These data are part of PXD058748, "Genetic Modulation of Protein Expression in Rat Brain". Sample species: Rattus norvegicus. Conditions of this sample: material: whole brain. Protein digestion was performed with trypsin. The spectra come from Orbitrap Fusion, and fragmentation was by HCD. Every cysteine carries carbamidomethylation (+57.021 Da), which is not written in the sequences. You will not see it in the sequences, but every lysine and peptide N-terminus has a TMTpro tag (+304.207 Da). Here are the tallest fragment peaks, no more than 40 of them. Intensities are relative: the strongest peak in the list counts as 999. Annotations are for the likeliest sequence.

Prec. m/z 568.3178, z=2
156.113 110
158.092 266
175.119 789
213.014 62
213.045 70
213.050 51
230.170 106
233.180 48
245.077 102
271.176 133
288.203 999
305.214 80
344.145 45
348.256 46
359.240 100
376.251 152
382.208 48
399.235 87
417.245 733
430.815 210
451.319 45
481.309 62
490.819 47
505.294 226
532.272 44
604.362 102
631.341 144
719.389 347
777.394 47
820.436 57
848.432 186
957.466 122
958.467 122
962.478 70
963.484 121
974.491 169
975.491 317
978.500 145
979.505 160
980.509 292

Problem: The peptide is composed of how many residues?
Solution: Number of residues: 7.

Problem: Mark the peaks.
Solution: 175.119 y1 +R, 288.203 y2 +L, 417.245 y3 +E, 532.272 y4 +D, 631.341 y5 +V, 376.251 b1 +A, 505.294 b2 +E, 604.362 b3 +V, 719.389 b4 +D, 848.432 b5 +E, 158.092 y1-17, 271.176 y2-17, 399.235 y3-18, 348.256 a1, 820.436 a5, 245.077 int DE, 344.145 int EVD, 305.214 intact tag

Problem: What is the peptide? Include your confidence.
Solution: AEVDELR
Assignment confidence: 0.99